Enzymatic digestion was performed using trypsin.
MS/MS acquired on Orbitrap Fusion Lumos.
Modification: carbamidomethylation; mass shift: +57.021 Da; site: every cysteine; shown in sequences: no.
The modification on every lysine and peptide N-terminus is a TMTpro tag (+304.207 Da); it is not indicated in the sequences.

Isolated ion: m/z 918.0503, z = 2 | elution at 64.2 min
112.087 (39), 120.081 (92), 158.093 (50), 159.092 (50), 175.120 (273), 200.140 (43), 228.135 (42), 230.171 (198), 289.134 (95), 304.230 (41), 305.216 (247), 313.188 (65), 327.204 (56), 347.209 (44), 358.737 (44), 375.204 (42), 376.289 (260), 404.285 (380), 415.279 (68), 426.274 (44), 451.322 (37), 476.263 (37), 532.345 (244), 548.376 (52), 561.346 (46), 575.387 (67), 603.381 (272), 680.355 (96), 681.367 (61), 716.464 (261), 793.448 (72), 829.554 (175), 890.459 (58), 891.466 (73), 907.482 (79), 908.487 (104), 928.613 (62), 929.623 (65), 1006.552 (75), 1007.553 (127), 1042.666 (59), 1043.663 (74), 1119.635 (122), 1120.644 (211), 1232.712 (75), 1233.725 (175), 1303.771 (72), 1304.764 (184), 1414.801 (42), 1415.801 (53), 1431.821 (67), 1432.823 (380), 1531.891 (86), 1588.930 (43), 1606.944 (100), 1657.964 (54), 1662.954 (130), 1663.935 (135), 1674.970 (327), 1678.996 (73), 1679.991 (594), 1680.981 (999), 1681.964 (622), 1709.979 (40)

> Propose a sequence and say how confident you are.
#1 VQAILVNIFGGIMR - 99%

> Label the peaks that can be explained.
m/z 175.12: y1
m/z 476.26: y4
m/z 680.36: y6
m/z 793.45: y7
m/z 907.48: y8
m/z 1006.55: y9
m/z 1119.64: y10
m/z 1232.71: y11
m/z 1303.77: y12
m/z 1431.82: y13
m/z 404.29: b1
m/z 532.35: b2
m/z 603.38: b3
m/z 716.46: b4
m/z 829.55: b5
m/z 928.61: b6
m/z 1042.67: b7
m/z 158.09: y1-NH3
m/z 289.13: y2-NH3
m/z 890.46: y8-NH3
m/z 1414.80: y13-NH3
m/z 376.29: a1
m/z 575.39: a3
m/z 228.14: internal-GGI
m/z 313.19: internal-QAI
m/z 327.20: internal-LVN
m/z 375.20: internal-NIF
m/z 426.27: internal-QAIL
m/z 112.09: R-NH3 immonium
m/z 120.08: F immonium
m/z 305.22: intact tag
m/z 929.62: b6 isotope
m/z 1043.66: b7 isotope
m/z 1415.80: y13-NH3 isotope

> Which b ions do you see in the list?
b1, b2, b3, b4, b5, b6 and b7.

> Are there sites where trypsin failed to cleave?
Missed cleavages: none.

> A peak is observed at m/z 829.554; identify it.
The ion at m/z 829.554 is b5, corresponding to the first 5 residues (VQAIL), charge 1+.

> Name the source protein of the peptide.
Succinate--CoA ligase [ADP-forming] subunit beta, mitochondrial (Sucla2, Q9Z2I9), residues 370 to 383.